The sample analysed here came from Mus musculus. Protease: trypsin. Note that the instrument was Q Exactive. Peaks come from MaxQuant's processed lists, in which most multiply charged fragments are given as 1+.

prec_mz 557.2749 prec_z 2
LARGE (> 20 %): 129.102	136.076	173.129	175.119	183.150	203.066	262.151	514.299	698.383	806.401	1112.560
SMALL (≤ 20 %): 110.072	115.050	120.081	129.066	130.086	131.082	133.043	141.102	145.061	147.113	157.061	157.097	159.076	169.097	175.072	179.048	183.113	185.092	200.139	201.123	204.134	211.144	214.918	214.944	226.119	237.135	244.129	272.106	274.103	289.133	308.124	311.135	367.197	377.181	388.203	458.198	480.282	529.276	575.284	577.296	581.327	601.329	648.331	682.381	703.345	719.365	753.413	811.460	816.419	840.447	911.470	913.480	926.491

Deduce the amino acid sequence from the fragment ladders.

Converting the precursor at m/z 557.2749 (2+) to neutral mass gives 1112.535 Da.

y series, C-terminal end first, starting from the mass of water plus a proton (19.018):
y1 147.113: +128.095 = K
y2 204.134: +57.021 = G
y3 367.197: +163.063 = Y
y4 480.282: +113.085 = L/I
y5 581.327: +101.045 = T
y6 682.381: +101.054 = T
y7 753.413: +71.032 = A
y8 840.447: +87.034 = S
How far from the last y ion to MH+? 273.10 = a gap that could be C(+57.02) + L/I, or S + W

b ladder, read from the N-terminal end, beginning with a proton (1.007):
b2 203.066: +202.059 = a gap that could be A + M, or D + S
b3 274.103: +71.037 = A

The steps fix <202.059>ASATTLYGK, where a mass stands for residues that they leave open. Any L could be I.

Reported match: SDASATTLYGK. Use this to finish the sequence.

- SD: calculated 202.059, observed 202.059
The whole peptide comes to 1112.535 Da, against 1112.535 measured.

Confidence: 99%
Assigned peaks: 129.10 -> y1-18, 130.09 -> y1-17, 136.08 -> immonium Y, 147.11 -> y1, 175.07 -> a2, 203.07 -> b2, 204.13 -> y2, 274.10 -> b3, 367.20 -> y3, 480.28 -> y4, 581.33 -> y5, 682.38 -> y6, 753.41 -> y7, 840.45 -> y8